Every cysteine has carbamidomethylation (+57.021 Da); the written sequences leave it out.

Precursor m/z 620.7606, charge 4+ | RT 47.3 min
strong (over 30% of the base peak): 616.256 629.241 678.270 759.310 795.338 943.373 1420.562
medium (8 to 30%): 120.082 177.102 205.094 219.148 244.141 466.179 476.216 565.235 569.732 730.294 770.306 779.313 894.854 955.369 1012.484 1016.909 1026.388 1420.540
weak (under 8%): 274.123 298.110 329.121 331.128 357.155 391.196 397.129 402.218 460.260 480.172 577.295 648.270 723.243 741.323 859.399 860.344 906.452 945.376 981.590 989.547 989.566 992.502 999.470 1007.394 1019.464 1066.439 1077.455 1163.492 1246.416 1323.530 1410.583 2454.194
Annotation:
y(3) +WDR: 476.216
y(5) +GD: 648.270
y(6) +F: 795.338
y(7) +C: 955.369
y(11): 1420.562
y(12)^2+ +H: 779.313
y(14)^2+ +AC: 894.854
y(15)^2+ +P: 943.373
y(15)^3+: 629.241
y(16)^2+ +F: 1016.909
y(16)^3+: 678.270
y(17)^2+ +V: 1066.439
y(18)^3+ +G: 730.294
y(19)^3+ +S: 759.310
y(19)^4+: 569.732
b(2) +GF: 205.094
b(17)^2+: 945.376
y(12)-18^2+: 770.306
b(3)-18: 274.123
a(2): 177.102
parent-18^4+: 616.256
internal-FSGV: 391.196
immonium F: 120.082
Putative peptide: GFSGVFPACHPCHACFGDWDR [99%]
Mods: only the fixed ones | Precursor error: +3.6 ppm | Matched intensity: 75% | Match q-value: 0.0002 | Species: Mus musculus | Precursor neutral mass: 2479.013 Da

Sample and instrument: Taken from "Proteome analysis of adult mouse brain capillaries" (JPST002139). The sample derives from Mus musculus. The sample: time: adult. The enzyme used for digestion was trypsin. Spectrometer: TripleTOF 5600.